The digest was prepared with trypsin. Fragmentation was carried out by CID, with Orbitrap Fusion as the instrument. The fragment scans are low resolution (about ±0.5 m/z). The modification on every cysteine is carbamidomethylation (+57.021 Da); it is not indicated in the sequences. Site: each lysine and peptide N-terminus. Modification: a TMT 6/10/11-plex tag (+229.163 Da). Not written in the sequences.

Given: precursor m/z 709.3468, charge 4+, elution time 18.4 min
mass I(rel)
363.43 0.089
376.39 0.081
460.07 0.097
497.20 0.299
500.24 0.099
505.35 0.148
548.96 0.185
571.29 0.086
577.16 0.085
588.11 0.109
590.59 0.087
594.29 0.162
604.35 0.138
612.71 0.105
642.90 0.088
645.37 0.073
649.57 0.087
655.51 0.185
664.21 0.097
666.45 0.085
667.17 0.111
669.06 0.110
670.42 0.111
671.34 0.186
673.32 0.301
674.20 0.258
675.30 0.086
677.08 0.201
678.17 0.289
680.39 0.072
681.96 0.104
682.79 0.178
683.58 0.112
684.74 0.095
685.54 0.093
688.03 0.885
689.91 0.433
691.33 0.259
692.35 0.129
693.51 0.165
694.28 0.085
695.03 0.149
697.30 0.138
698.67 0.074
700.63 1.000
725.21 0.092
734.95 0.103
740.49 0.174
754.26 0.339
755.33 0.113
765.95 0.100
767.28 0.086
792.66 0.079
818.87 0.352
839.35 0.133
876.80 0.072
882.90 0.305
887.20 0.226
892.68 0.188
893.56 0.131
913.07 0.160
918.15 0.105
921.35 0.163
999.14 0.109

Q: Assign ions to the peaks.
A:
mz,ion
460.07,y4
588.11,y5
725.21,y6
839.35,y7
664.21,y11++
921.35,y16++
604.35,b6++
689.91,b8++
754.26,b9++
818.87,b10++
882.90,b11++
792.66,b16+++

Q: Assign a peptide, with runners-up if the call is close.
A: KQYDLTGNEEQACNHQNNGR
Certainty: near certain

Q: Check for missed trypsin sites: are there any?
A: The enzyme failed to cut after K1, giving a count of 1.